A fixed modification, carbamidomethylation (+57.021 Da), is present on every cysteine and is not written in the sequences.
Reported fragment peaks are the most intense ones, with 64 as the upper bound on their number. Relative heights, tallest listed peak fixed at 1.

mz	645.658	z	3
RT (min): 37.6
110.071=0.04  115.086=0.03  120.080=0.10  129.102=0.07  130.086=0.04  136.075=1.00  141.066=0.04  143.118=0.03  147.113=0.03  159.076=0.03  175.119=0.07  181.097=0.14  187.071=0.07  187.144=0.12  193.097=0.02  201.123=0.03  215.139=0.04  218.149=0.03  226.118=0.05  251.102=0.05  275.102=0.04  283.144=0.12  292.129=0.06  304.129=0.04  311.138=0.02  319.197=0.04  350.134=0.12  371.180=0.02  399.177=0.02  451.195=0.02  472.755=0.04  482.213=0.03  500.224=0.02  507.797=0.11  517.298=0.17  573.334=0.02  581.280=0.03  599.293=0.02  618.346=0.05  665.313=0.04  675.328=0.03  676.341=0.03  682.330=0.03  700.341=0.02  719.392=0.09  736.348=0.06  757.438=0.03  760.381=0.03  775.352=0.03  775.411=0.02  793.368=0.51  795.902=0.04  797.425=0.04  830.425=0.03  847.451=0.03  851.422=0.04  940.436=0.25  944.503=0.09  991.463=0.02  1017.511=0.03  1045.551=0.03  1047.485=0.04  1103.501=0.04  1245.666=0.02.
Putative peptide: YQGFGHTVTPQTTPTTAK, probability 99%
Calculated mass: 1933.9534 Da; Share of listed intensity explained: 45%; Bonds covered: 11 of 17; Organism: Homo sapiens; Residues whose order the peaks leave open: Y1-Q2, G3-H6, T7-V8, P14-T15
Peak labels: 110.071: immonium H; 120.080: immonium F; 129.102: y1-H2O; 130.086: y1-NH3; 136.075: immonium Y; 147.113: y1; 201.123: y2-NH3; 218.149: y2; 226.118: int. PQ; 275.102: b2-NH3; 292.129: b2; 319.197: y3; 399.177: int. GFGH; 472.755: y9++; 517.298: y5; 618.346: y6; 719.392: y7; 830.425: y8-NH3; 847.451: y8; 944.503: y9; 991.463: b9; 1045.551: y10; 1245.666: y12

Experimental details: The sample under study is from Homo sapiens. Recorded for this sample: clinical group: histologically normal; time: adult; material: B cells; extract: basic reversed-phase peptide fractionation; method: basic reversed-phase fractionation, LTQ Orbitrap Elite; fraction: 07. MS2 fragmentation method: HCD.